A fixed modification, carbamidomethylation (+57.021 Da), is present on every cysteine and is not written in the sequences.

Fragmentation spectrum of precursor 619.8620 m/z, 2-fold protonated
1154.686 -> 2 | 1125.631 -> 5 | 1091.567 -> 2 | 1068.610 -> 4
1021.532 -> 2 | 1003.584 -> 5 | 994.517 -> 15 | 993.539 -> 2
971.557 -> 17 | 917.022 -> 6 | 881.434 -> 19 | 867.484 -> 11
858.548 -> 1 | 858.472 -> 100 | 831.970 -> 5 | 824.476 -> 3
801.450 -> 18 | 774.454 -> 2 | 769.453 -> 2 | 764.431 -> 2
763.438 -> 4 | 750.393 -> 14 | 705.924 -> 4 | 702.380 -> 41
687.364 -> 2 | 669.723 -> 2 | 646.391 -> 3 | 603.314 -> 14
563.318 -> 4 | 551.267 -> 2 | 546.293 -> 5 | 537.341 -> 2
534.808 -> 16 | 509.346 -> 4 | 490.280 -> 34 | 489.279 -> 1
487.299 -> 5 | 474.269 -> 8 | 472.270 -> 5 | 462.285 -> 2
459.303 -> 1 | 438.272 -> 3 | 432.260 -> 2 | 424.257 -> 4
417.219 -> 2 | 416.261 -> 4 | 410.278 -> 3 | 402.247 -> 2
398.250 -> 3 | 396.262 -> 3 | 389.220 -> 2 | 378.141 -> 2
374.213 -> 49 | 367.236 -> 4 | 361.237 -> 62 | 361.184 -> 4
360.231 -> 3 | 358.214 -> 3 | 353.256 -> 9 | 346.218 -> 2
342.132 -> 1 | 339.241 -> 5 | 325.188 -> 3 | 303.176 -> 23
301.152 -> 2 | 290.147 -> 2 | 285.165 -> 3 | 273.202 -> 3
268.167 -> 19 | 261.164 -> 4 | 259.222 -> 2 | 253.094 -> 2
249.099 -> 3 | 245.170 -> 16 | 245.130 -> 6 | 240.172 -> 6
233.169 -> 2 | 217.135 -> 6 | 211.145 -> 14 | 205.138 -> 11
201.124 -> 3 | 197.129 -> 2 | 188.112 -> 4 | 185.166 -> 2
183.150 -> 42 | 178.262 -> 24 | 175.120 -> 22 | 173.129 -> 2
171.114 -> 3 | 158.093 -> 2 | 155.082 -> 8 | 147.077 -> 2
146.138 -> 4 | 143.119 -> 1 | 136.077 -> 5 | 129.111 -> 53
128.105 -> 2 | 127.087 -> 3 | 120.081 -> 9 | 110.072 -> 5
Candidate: LGPIGVVELADR (high, 99%)
Molecular formula: C55H95N15O17; Calculated mass: 1237.7030 Da; Precursor error: +5.2 ppm; Intensity explained: 34%; From protein: Probable transcriptional regulator protein, MarR family (RHE_CH02035, Q2K8L7); Location: 61-72; Protein's organism: Rhizobium etli; Residues whose order the peaks leave open: none
Ions assigned:
858.47 y8
702.38 y6
175.12 y1
268.17 b3
801.45 y7
971.56 y9
534.81 y10 2+
603.31 y5
474.27 y4
240.17 a3
1125.63 y11
361.18 y3
1068.61 y10
367.24 int(PIGV)
563.32 y11 2+
509.35 a6
410.28 a5
325.19 int(GPIG)
438.27 b5
171.11 b2
158.09 y1-NH3
537.34 b6
290.15 y2
143.12 a2

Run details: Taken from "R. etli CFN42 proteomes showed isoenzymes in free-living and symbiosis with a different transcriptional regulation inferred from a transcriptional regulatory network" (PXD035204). Taxon: Rhizobium etli CFN 42. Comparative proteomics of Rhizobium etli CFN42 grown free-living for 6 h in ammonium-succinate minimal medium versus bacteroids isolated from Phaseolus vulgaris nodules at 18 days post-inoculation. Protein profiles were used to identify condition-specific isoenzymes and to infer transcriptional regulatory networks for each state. Recorded for this sample: strain: CFN42; material: bacteroids from root nodules; setting: symbiosis with Phaseolus vulgaris; time: 18 days post-inoculation. The proteins had been digested by trypsin. The spectra come from LTQ, and fragmentation was by HCD.